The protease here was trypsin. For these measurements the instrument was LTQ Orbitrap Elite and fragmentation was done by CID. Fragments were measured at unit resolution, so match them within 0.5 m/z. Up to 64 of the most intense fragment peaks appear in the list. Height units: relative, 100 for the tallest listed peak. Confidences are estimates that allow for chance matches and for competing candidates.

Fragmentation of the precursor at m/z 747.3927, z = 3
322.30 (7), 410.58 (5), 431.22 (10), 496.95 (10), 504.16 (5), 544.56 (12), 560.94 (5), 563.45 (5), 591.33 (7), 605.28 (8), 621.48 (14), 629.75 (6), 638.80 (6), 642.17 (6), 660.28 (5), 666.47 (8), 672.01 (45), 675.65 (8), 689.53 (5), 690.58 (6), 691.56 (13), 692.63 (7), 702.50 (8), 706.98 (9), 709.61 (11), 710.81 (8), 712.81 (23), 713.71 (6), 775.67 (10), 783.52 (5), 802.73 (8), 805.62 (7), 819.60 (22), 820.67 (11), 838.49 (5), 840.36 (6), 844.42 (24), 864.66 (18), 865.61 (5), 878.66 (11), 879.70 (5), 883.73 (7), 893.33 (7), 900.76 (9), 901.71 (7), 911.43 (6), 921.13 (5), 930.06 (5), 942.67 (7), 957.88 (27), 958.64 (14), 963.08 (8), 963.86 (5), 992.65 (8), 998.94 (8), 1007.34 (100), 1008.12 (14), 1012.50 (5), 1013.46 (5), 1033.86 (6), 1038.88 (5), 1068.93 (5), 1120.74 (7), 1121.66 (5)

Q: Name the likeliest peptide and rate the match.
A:
#1 NIVNLHEIVTDKQDAVEFR | 99%

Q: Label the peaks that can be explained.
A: 322.30 = y2, 621.48 = y5, 864.66 = y7, 992.65 = y8, 496.95 = y8²⁺, 775.67 = y13²⁺, 844.42 = y14²⁺, 900.76 = y15²⁺, 957.88 = y16²⁺, 1007.34 = y17²⁺, 672.01 = y17³⁺, 709.61 = y18³⁺, 691.56 = b6, 1033.86 = b18²⁺, 692.63 = b6 isotope, 865.61 = y7 isotope

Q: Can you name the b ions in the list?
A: b6 and b18.

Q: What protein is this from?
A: Cyclin-dependent kinase 12 (Cdk12, Q9VP22), residues 862 to 880.

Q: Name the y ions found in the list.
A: y2, y5, y7, y8, y13, y14, y15, y16, y17 and y18.

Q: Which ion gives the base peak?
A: That's y17²⁺ at m/z 1007.34, in other words the last 17 residues (VNLHEIVTDKQDAVEFR), charge 2+.